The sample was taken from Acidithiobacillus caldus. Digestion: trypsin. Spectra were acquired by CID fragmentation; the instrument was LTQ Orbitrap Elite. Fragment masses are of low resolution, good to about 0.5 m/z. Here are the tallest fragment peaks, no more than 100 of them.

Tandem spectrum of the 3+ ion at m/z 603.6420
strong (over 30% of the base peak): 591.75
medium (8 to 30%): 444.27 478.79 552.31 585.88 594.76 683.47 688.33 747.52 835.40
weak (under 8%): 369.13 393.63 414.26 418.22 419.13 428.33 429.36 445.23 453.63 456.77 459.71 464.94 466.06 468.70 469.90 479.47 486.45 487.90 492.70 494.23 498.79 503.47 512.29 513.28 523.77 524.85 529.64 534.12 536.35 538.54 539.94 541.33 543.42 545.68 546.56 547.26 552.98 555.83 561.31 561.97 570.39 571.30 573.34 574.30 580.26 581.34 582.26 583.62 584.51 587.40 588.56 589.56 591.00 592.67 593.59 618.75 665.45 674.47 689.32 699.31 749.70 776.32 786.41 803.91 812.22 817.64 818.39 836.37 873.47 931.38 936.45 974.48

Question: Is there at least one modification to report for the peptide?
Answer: No, none to report.

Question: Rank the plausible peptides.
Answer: SVKGEVVSSTFDEPATR
Estimated confidence: 99%

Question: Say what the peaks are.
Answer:
mz,ion
444.27,y4
573.34,y5
688.33,y6
835.40,y7
418.22,y7 2+
468.70,y8 2+
512.29,y9 2+
555.83,y10 2+
699.31,b7
786.41,b8
974.48,b10
487.90,b10 2+
561.31,b11 2+
683.47,b13 2+
478.79,b10-H2O 2+
552.31,b11-H2O 2+
445.23,y4 M+1
574.30,y5 M+1
689.32,y6 M+1
836.37,y7 M+1

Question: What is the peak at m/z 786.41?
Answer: m/z 786.41 is identified as b8, representing the first 8 residues (SVKGEVVS), charge 1+.

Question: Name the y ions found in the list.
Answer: y4, y5, y6, y7, y8, y9 and y10.

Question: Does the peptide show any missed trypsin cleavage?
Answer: Missed cleavages: 1; C-terminal to K3.